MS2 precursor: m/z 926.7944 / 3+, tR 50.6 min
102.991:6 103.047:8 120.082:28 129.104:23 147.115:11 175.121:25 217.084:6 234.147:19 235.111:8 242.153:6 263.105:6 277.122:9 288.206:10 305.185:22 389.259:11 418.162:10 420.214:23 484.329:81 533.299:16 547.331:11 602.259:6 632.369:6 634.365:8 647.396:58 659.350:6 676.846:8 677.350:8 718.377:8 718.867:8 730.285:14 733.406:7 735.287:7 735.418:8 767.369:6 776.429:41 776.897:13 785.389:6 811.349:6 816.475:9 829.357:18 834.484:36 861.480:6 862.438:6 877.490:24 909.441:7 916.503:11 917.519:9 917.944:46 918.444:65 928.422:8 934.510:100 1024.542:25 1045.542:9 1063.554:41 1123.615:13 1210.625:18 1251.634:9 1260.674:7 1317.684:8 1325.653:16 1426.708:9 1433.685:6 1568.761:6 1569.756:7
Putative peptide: KFLSASTVTSNDTTDFEGTEYPVIR (high)
Calculated mass: 2777.3396 Da; Precursor mass error: +7.8 ppm; Intensity explained: 55%; Cleavages seen: 16 of 24; Order not shown by the fragments: K1-L3, S4-A5, T9-D12, T19-E20, P22-V23
Assigned peaks: 120.082 [imm. F], 175.121 [y(1)], 217.084 [int DT], 235.111 [int DF-CO], 263.105 [int DF], 277.122 [int FE], 288.206 [y(2)], 389.259 [b(3)], 418.162 [int TSND], 484.329 [y(4)], 547.331 [b(5)], 634.365 [b(6)], 647.396 [y(5)], 676.846 [b(13)^2], 677.350 [b(13)^2 iso1], 735.418 [b(7)], 816.475 [b(8)-H2O], 834.484 [b(8)], 877.490 [y(7)], 916.503 [y(8)-H2O], 917.519 [b(9)-H2O], 934.510 [y(8)], 1045.542 [y(9)-H2O], 1063.554 [y(9)], 1210.625 [y(10)], 1251.634 [b(12)], 1325.653 [y(11)], 1426.708 [y(12)], 1568.761 [b(15)], 1569.756 [b(15) iso1]
Probably mixed in: EGDSFGHVYQTVIDASK [z=2] - 147.115 [y(1)], 234.147 [y(2)], 305.185 [y(3)], 420.214 [y(4)], 533.299 [y(5)], 632.369 [y(6)], 730.285 [b(7)], 829.357 [b(8)], 861.480 [y(8)], 1024.542 [y(9)], 1123.615 [y(10)], 1260.674 [y(11)], 1433.685 [b(13)]

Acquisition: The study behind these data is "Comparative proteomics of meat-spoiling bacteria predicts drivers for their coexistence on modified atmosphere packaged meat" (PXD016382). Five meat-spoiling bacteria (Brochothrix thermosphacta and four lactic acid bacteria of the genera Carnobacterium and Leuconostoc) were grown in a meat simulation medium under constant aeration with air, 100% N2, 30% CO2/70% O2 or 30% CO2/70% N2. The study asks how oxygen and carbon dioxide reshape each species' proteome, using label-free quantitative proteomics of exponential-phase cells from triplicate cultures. Experimental condition: material: bacterial cells; medium: meat simulation medium; time: exponential growth phase. Proteins were subjected to digestion with trypsin. Run on Q Exactive HF-X, fragmented with HCD.